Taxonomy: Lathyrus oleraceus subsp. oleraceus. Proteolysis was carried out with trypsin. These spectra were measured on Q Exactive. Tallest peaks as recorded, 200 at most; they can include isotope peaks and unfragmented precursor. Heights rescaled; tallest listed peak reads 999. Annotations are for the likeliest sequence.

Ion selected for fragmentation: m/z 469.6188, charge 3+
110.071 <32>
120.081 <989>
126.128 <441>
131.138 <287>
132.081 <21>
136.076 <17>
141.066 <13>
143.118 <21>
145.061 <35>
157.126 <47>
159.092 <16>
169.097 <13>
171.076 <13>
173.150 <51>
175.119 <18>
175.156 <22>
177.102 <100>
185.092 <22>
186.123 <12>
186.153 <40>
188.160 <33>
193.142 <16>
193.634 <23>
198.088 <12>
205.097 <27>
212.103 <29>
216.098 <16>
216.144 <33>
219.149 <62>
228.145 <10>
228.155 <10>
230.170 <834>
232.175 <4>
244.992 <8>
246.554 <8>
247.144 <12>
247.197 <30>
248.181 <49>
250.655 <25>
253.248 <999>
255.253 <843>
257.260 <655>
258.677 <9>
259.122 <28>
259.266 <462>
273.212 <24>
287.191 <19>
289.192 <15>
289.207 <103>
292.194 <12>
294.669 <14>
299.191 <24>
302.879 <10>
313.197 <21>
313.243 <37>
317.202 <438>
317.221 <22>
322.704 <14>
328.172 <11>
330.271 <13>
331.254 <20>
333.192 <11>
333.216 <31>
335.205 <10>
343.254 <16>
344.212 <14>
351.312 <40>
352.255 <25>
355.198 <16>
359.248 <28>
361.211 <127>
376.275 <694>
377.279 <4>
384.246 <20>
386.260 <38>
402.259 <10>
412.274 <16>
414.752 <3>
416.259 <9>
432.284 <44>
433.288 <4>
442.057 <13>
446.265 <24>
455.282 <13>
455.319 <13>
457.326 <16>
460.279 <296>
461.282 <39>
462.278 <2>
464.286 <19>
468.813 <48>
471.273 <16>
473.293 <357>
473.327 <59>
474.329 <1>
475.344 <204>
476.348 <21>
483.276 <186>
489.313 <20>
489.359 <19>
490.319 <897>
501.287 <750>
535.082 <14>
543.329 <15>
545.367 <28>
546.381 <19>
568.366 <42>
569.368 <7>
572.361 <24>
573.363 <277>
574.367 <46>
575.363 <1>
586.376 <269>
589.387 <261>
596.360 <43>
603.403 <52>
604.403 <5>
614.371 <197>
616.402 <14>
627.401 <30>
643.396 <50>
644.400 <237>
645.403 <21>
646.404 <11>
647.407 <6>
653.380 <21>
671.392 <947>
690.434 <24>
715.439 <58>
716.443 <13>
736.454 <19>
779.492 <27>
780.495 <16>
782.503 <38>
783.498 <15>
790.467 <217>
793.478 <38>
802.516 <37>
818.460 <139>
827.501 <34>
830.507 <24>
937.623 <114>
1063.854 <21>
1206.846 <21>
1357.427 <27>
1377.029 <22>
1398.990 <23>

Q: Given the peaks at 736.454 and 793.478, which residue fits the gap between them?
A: The spacing of 57.024 matches glycine (G), whose residue mass is 57.021.

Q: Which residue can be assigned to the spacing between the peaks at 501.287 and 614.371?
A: The interval measures 113.084 and matches leucine or isoleucine (L/I), residue mass 113.084.

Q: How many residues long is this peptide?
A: A total of 9 residues.

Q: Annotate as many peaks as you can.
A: y1 +K(tmt) (376.28) | y2 +N (490.32) | y3 +V (589.39) | y4 +F (736.45) | y5 +G (793.48) | b1 +(tmt)-S (317.20) | b3 +PS (501.29) | b4 +I (614.37) | b5 +G (671.39) | b6 +F (818.46) | y1-NH3 (359.25) | y3-NH3 (572.36) | b3-H2O (483.28) | b4-H2O (596.36) | b5-H2O (653.38) | a1 (289.21) | a2 (386.26) | a3 (473.29) | a4 (586.38) | a5 (643.40) | a6 (790.47) | internal-GF-CO (177.10) | internal-PS (185.09) | internal-GF (205.10) | internal-FV-CO (219.15) | internal-FV (247.14) | internal-PSIG (355.20) | imm(F) (120.08) | cleaved tag (230.17) | tag reporter (126.13) | tag reporter (131.14) | y1 13C (377.28)

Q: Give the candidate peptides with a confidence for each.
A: (tmt)-SPSIGFVNK(tmt)
Estimated confidence: secure

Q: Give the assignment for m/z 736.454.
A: The ion observed at m/z 736.454 is y4. It represents the last 4 residues (FVNK), charge 1+.

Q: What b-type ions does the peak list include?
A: b1, b3, b4, b5 and b6.

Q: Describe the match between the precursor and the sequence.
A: Against the calculated m/z of 469.6184, the error is +0.8 ppm.